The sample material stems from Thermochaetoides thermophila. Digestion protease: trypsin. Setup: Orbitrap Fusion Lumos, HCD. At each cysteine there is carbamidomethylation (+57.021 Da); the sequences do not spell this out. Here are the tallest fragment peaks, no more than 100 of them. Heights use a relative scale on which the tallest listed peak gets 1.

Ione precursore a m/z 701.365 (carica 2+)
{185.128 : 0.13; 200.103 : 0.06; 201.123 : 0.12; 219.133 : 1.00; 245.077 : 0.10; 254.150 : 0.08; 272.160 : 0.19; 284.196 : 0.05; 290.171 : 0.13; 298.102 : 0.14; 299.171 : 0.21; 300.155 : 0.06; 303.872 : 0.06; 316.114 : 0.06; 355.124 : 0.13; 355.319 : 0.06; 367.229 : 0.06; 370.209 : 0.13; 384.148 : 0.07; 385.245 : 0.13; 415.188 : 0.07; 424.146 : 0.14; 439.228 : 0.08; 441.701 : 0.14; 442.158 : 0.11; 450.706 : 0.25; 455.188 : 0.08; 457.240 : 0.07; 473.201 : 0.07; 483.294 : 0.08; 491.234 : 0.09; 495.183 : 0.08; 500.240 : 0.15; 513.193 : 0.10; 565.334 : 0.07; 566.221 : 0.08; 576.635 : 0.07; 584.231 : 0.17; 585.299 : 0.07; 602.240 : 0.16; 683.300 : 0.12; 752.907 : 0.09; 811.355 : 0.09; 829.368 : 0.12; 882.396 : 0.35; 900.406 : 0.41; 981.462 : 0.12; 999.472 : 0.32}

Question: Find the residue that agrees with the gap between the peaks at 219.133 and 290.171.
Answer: The gap is 71.038, which matches alanine (A), residue mass 71.037.

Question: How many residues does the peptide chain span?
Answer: Number of residues: 15.

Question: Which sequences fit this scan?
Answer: EDAGSAAVQAVLASL
Confidence: confident, 99%

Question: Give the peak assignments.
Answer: 185.128 [int. LA] | 200.103 [int. QA] | 201.123 [y2-H2O] | 219.133 [y2] | 245.077 [b2] | 272.160 [y3-H2O] | 284.196 [int. AVL] | 290.171 [y3] | 298.102 [b3-H2O] | 299.171 [int. AVQ] | 316.114 [b3] | 355.124 [b4-H2O] | 370.209 [int. AAVQ] | 385.245 [y4-H2O] | 442.158 [b5-H2O] | 513.193 [b6-H2O] | 584.231 [b7-H2O] | 602.240 [b7] | 683.300 [b8-H2O] | 811.355 [b9-H2O] | 829.368 [b9] | 882.396 [b10-H2O] | 900.406 [b10] | 981.462 [b11-H2O] | 999.472 [b11]

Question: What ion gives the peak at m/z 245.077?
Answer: m/z 245.077 corresponds to b2, i.e. the first 2 residues (ED), charge 1+.